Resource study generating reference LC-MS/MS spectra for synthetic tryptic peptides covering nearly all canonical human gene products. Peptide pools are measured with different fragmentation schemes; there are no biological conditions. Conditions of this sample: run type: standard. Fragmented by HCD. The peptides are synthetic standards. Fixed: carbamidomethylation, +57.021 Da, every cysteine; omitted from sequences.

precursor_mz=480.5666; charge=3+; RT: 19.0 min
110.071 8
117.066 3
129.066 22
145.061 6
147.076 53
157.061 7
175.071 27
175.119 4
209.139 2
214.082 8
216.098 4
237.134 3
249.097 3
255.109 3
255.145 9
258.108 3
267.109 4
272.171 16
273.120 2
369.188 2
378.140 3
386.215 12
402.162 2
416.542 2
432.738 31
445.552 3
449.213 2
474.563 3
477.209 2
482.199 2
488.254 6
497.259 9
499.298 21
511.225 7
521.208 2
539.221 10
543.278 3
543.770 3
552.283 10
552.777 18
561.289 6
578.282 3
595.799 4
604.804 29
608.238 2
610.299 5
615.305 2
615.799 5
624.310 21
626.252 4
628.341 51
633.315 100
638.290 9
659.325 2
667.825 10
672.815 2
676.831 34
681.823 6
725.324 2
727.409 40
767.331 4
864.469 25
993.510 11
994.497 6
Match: SSGSQEHVELNPR
Estimated confidence: 99%
Modifications: none
Theoretical neutral mass: 1438.6801 Da
Backbone bonds with an ion: 12 of 12
Measured neutral mass: 1438.678 Da
Order not fixed by the main ion series: none
Annotated peaks: 110.071: H immonium, 117.066: int(SG-CO), 145.061: int(SG), 147.076: a_2, 157.061: b_2-H2O, 175.071: b_2, 175.119: y_1, 209.139: int(HV-CO), 214.082: b_3-H2O, 216.098: int(SQ), 237.134: int(HV), 249.097: int(EH-H2O), 255.109: int(GSQ-H2O), 255.145: y_2-NH3, 258.108: int(QE), 267.109: int(EH), 272.171: y_2, 273.120: int(GSQ), 369.188: y_3-NH3, 386.215: y_3, 402.162: int(GSQE), 432.738: y_7(2+), 474.563: parent-H2O(3+), 482.199: int(SQEH), 488.254: y_8-H2O(2+), 497.259: y_8(2+), 499.298: y_4, 552.283: y_9-H2O(2+), 552.777: y_9-NH3(2+), 561.289: y_9(2+), 595.799: y_10-H2O(2+), 604.804: y_10(2+), 624.310: y_11-H2O(2+), 628.341: y_5, 633.315: y_11(2+), 667.825: y_12-H2O(2+), 676.831: y_12(2+), 727.409: y_6, 864.469: y_7, 993.510: y_8